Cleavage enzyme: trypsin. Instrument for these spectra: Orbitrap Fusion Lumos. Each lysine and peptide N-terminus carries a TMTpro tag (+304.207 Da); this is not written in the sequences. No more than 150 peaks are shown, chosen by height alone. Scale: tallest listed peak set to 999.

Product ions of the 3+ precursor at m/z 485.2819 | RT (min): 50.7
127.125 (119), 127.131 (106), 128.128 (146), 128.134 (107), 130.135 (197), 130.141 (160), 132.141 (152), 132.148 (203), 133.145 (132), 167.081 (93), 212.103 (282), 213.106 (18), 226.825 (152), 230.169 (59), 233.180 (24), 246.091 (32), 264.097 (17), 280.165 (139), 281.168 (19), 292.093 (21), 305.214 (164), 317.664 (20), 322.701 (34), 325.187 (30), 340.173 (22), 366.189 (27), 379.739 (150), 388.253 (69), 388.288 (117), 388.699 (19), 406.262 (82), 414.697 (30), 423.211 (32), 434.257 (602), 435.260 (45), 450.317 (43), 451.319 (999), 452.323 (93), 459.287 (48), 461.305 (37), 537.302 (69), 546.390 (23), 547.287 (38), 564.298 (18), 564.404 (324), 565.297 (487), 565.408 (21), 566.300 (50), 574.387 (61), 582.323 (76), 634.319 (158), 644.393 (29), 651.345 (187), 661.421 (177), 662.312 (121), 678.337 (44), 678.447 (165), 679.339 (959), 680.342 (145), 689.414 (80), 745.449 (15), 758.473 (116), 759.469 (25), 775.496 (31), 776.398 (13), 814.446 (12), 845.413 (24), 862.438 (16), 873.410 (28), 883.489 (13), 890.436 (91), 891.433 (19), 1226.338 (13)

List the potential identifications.
1. EMNPNIK (99%)

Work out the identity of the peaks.
451.319 [y(1)], 564.404 [y(2)], 678.447 [y(3)], 775.496 [y(4)], 388.253 [y(4)++], 434.257 [b(1)], 565.297 [b(2)], 679.339 [b(3)], 776.398 [b(4)], 890.436 [b(5)], 546.390 [y(2)-H2O], 661.421 [y(3)-NH3], 758.473 [y(4)-NH3], 379.739 [y(4)-NH3++], 547.287 [b(2)-H2O], 662.312 [b(3)-NH3], 873.410 [b(5)-NH3], 406.262 [a(1)], 537.302 [a(2)], 651.345 [a(3)], 862.438 [a(5)], 212.103 [internal-NP], 246.091 [internal-MN], 325.187 [internal-PNI], 305.214 [cleaved tag], 127.125 [tag reporter], 127.131 [tag reporter], 128.128 [tag reporter], 128.134 [tag reporter], 130.135 [tag reporter], 130.141 [tag reporter], 132.141 [tag reporter], 132.148 [tag reporter], 133.145 [tag reporter], 213.106 [internal-NP isotope], 435.260 [b(1) isotope], 452.323 [y(1) isotope], 565.408 [y(2) isotope], 566.300 [b(2) isotope], 680.342 [b(3) isotope], 759.469 [y(4)-NH3 isotope], 891.433 [b(5) isotope]

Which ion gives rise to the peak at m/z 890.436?
The ion b(5) accounts for m/z 890.436: the first 5 residues (EMNPN), charge 1+.

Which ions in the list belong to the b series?
b1, b2, b3, b4 and b5.